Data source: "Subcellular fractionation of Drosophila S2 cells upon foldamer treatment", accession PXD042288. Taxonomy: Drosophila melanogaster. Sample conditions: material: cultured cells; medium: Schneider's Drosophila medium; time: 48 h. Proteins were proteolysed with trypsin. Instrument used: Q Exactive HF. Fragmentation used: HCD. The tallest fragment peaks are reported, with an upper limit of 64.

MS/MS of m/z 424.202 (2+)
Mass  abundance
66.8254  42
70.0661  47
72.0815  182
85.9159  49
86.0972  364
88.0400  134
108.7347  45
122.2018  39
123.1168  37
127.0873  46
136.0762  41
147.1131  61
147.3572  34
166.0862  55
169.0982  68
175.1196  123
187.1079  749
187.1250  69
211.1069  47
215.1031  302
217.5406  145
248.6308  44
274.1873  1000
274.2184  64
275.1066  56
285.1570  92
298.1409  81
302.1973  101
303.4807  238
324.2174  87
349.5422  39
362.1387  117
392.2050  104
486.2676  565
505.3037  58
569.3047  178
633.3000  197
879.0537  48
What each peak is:
P immonium	70.07
V immonium	72.08
a1	88.04
y1	175.12
a2	187.11
b2	215.10
y2	274.19
b3-CH4SO	298.14
b3	362.14
prec-CH4SO++	392.21
y4	486.27
y5-CH4SO	569.30
y5	633.30
Potential peptides:
- DVM[Oxidation]PDVR (confidence 98%)
PTMs: oxidation on M3
Formula: C34H58N10O13S
Calculated mass: 846.3906 Da
Share of listed intensity explained: 66%
Bond coverage: 4 of 6
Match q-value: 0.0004
Source protein: Glucose-6-phosphate isomerase (Pgi, P52029)
Taxon: Drosophila melanogaster
Precursor neutral mass: 846.389 Da
Stretches of unproven order: D1-V2, P4-D5